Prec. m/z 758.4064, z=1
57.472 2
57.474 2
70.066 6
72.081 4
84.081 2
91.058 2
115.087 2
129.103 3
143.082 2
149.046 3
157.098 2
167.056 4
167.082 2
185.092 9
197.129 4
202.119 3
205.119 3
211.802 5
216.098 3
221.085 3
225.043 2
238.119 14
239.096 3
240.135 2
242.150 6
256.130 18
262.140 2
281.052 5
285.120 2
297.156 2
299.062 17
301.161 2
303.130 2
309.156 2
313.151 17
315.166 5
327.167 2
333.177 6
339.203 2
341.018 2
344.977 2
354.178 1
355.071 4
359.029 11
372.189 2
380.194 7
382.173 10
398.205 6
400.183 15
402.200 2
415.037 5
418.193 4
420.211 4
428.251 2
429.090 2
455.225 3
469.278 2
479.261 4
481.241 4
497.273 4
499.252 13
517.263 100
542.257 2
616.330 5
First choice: AAVPSAGSV (0.95)
PTMs: none
Chemical formula: C32H55N9O12
Theoretical neutral mass: 757.3970 Da
Error: +2.8 ppm
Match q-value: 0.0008
Source protein: Protein scribble homolog (SCRIB, Q14160)
Protein positions: 1272-1280
Organism: Homo sapiens
Measured neutral mass: 757.399 Da
Residues the ladder does not order: S8-V9
Annotation: 70.066 [immonium P], 72.081 [immonium V], 115.087 [a2], 143.082 [b2], 157.098 [internal PS-CO], 167.082 [internal PS-H2O], 185.092 [internal PS], 197.129 [internal VP], 205.119 [y2], 216.098 [internal SAG], 238.119 [internal PSA-H2O], 242.150 [b3], 256.130 [internal PSA], 262.140 [y3], 303.130 [internal SAGS], 313.151 [internal PSAG], 315.166 [y4-H2O], 333.177 [y4], 339.203 [b4], 400.183 [internal PSAGS], 402.200 [y5-H2O], 420.211 [y5], 469.278 [a6], 479.261 [b6-H2O], 497.273 [b6], 499.252 [y6-H2O], 517.263 [y6], 616.330 [y7]

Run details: Derived from Homo sapiens. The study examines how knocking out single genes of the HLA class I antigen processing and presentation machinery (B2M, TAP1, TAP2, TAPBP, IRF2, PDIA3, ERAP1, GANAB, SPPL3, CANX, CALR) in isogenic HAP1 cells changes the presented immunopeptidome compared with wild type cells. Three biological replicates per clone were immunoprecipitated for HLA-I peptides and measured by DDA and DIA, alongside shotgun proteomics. Undigested sample; no protease applied. Recorded with HCD fragmentation (instrument: Q Exactive HF).